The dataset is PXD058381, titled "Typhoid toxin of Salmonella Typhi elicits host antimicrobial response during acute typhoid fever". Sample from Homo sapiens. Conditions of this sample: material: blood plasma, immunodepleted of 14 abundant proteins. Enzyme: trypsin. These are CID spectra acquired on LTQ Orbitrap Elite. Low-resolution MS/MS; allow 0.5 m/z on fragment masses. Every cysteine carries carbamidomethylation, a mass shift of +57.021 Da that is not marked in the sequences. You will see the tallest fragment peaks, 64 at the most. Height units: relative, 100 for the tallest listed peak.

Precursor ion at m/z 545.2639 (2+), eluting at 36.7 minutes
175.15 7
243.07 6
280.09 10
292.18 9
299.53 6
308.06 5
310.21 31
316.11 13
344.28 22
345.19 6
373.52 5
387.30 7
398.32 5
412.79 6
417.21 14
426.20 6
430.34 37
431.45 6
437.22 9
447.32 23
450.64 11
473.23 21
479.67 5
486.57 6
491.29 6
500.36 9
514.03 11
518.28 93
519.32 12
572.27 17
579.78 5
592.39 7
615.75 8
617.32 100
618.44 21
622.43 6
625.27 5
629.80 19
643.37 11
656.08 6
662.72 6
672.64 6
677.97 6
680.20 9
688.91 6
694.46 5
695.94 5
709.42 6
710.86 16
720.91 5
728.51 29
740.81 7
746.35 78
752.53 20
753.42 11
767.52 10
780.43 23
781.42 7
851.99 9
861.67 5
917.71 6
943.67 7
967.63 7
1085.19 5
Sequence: (fo)-SDLEVAHYK (highly likely)
Modified residues: formylation on the N-terminus | Elemental formula: C48H72N12O17 | Calculated mass: 1088.5138 Da | Matched intensity: 58% | Bonds covered: 6 of 8 | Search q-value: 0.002 | From protein: Complement component C8 beta chain (C8B, P07358) | Protein positions: 297-305 | Taxon: Homo sapiens | Observed mass: 1088.513 Da
Peaks accounted for:
y2-H2O	292.18
y2	310.21
a3	316.11
b3	344.28
y7^2	430.34
y3	447.32
b4	473.23
y4	518.28
y4 iso1	519.32
b5	572.27
y5	617.32
y5 iso1	618.44
b6-H2O	625.27
b6	643.37
y6	746.35
b7	780.43
b7 iso1	781.42